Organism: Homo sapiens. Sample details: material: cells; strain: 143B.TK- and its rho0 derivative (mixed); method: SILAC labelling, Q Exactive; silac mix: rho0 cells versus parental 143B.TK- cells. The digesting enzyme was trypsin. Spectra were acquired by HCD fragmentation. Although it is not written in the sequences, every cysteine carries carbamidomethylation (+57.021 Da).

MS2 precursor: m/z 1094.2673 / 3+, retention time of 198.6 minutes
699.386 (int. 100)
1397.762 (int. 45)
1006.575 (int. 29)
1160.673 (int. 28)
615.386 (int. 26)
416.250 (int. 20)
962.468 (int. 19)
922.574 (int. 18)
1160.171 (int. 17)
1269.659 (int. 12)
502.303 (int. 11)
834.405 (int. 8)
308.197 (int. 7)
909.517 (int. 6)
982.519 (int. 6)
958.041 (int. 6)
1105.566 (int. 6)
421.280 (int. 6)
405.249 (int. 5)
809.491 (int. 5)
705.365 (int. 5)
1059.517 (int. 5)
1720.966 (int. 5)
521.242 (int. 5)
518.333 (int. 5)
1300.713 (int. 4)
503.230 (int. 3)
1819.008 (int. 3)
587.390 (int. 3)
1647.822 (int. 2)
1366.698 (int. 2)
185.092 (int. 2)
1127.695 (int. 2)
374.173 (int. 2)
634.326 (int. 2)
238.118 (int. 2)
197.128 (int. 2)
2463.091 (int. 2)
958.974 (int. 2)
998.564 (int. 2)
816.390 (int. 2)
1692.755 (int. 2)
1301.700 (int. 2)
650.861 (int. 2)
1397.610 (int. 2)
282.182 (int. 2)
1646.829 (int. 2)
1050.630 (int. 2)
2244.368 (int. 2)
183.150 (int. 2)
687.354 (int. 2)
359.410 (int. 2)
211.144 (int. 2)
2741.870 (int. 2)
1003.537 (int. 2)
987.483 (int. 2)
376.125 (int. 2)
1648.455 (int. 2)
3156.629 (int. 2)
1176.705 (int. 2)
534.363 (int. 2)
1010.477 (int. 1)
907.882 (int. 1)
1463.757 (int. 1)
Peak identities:
183.150	internal-PL-CO
185.092	internal-PS
211.144	internal-PL
308.197	internal-PPL
374.173	b3
405.249	internal-PPLP
416.250	y4
421.280	internal-PPLL
502.303	internal-PPLPP
503.230	b4-H2O
518.333	internal-PPPLL
521.242	b4
615.386	internal-PPPPLL
634.326	b5
650.861	y13^2
687.354	b6-H2O
699.386	y14^2
705.365	b6
816.390	b7-H2O
834.405	b7
909.517	y18^2
958.041	y19^2
962.468	b8
1003.537	y10
1006.575	y20^2
1059.517	b9
1160.171	y23^2
1160.673	y23^2 iso1
1269.659	b11
1300.713	y13
1366.698	b12
1397.762	y14
1463.757	b13
1720.966	y17
Interpretation: EMLFLAEQPPLPPPPLLPPSLTNGTTIPTAK
Certainty: confident, 99%
Also possible: none found
Mods: none; Formula: C153H246N34O43S; Calculated mass: 3279.7829 Da; Error: -0.9 ppm; Cleavages seen: 15 of 30; Order not fixed by the main ion series: E1-L3, P10-L11, P15-L17, P19-L21, T22-I27, P28-K31